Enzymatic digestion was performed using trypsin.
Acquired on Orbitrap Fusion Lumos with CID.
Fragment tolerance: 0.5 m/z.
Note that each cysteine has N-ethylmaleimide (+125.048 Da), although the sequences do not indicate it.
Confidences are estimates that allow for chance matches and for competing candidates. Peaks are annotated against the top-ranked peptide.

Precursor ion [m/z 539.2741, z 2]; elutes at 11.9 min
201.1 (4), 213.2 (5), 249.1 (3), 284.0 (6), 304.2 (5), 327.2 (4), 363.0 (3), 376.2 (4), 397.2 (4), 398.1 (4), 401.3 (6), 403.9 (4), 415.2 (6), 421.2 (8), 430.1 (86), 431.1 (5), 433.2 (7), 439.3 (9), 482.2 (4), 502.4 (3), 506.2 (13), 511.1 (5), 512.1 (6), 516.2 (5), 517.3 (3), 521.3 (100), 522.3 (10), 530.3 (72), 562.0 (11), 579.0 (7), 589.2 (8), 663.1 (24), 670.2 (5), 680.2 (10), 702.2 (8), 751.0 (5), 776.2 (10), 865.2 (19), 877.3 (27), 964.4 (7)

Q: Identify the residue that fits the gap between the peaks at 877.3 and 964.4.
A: The gap is 87.1, which matches serine (S), residue mass 87.0.

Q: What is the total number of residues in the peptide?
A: Number of residues: 9.

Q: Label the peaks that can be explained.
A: 304.2 = y2 +ER, 433.2 = y3 +E, 562.0 = y4 +E, 663.1 = y5 +T, 776.2 = y6 +L, 877.3 = y7 +T, 439.3 = y7++, 964.4 = y8 +S, 201.1 = b2 +IS, 516.2 = b5 +TLT, 430.1 = y7-H2O++, 284.0 = b3-H2O, 397.2 = b4-H2O, 530.3 = prec-H2O++

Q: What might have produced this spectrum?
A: {"ISTLTEEER": "firm, 99%"}

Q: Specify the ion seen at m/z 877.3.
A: m/z 877.3: y7, the last 7 residues (TLTEEER), charge 1+.

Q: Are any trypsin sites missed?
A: No site was missed.

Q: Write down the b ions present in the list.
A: b2 and b5.

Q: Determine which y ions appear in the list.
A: y2, y3, y4, y5, y6, y7 and y8.